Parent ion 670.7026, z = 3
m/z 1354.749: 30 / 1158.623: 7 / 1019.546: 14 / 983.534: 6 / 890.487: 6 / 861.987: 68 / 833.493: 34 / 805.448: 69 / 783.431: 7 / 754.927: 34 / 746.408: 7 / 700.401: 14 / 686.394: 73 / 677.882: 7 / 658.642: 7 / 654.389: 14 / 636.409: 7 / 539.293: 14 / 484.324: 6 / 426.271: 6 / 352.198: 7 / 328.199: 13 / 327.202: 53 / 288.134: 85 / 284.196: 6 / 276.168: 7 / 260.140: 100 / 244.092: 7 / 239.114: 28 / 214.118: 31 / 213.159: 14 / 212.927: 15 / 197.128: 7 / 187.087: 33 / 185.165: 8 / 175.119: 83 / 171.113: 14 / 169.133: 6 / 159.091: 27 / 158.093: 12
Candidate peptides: {"TWITHPVRADIMTVLTR": "99%"}
Modifications: none | Elemental formula: C90H148N26O24S | Bonds covered: 8 of 16 | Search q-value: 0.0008 | Order not shown by the fragments: T1-W2, P6-R8, A9-D10, I11-L15
Marked peaks: 175.119 y1 | 276.168 y2 | 833.493 y7 | 1019.546 y9 | 686.394 y12^2 | 754.927 y13^2 | 805.448 y14^2 | 861.987 y15^2 | 288.134 b2 | 158.093 y1-NH3 | 352.198 y6-NH3^2 | 1158.623 y10-NH3 | 1354.749 y12-NH3 | 677.882 y12-NH3^2 | 746.408 y13-NH3^2 | 260.140 a2 | 169.133 internal-PV-CO | 185.165 internal-VL-CO | 197.128 internal-PV | 213.159 internal-VL | 239.114 internal-TH | 539.293 internal-PVRAD | 159.091 immonium W

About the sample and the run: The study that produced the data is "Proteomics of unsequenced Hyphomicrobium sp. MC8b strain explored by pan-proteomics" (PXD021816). Biological source: Hyphomicrobium sp. MC8b. Proteins were proteolysed with trypsin. The peptides were measured on Q Exactive HF.